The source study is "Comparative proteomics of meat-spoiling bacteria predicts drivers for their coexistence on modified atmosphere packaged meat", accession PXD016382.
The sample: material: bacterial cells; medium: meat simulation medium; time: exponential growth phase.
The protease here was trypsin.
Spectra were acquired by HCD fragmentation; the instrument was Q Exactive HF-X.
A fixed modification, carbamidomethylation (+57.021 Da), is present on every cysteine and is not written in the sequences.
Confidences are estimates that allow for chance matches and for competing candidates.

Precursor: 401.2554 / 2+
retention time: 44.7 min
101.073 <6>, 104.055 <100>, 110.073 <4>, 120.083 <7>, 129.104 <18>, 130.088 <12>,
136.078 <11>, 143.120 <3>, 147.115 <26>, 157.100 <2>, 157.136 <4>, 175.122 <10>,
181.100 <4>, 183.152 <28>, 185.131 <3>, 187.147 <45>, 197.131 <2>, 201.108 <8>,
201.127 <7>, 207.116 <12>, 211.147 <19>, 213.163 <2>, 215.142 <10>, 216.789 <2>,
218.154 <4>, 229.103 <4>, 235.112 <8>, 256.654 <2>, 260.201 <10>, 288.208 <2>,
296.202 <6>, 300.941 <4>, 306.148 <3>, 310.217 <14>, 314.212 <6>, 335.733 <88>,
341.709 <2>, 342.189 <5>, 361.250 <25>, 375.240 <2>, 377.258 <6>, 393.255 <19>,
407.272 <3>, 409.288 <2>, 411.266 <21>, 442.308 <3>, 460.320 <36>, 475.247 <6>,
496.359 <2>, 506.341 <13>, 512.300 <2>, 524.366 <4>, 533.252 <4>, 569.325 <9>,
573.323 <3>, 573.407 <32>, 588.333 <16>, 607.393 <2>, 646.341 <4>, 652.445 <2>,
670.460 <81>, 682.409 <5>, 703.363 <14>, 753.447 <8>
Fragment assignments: immonium M 104.06, y6^2 335.73, y6 670.46, y4 460.32, y5 573.41, internal PI-CO 183.15, y1 147.12, y3 361.25, internal PIVT 411.27, internal PI 211.15, y1-H2O 129.10, internal PIV 310.22, y1-NH3 130.09, y2 260.20, a2 201.11, internal VT 201.13, internal IVT 314.21, internal IVT-H2O 296.20, b3 342.19, b2 229.10, y4-H2O 442.31, y6-H2O 652.45, internal IV 213.16
Peptide call: MPIVTIK
How sure: 0.99
Other candidates: none
Formula: C37H68N8O9S
Precursor mass error: +16.5 ppm
Cleavages seen: 6 of 6
Protein match: Tautomerase (ywhB, A0A1D2KNE5)
Protein's organism: Brochothrix thermosphacta
Observed mass: 800.496 Da
Likely co-fragmented peptide: TLAYALGHLSR (3+), giving y1 175.12, b2 215.14, y3 375.24, y4 512.30, y5 569.33, y6 682.41, y7 753.45